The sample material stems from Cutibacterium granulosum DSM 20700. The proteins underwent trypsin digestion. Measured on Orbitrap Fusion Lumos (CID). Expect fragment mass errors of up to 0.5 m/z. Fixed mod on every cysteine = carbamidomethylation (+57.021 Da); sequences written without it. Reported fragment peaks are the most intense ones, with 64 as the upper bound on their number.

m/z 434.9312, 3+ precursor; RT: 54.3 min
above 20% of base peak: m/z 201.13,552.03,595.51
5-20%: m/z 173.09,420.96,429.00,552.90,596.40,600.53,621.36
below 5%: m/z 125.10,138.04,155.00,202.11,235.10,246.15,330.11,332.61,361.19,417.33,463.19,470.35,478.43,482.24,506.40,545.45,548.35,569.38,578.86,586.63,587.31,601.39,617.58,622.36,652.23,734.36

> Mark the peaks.
a2 (173.09), b2 (201.13), y7++ (420.96), prec-H2O+++ (429.00), b4 (463.19), y4 (470.35), y8++ (478.43), y9++ (552.03), y10++ (595.51)

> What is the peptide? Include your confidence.
LSFDLTRPLIK, confident

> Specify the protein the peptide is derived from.
DUF5979 domain-containing protein (L860_05800, A0A9X5LTV4), residues 136 to 146; it is shared, with other genes numbering 1.

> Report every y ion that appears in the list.
y4, y7, y8, y9 and y10.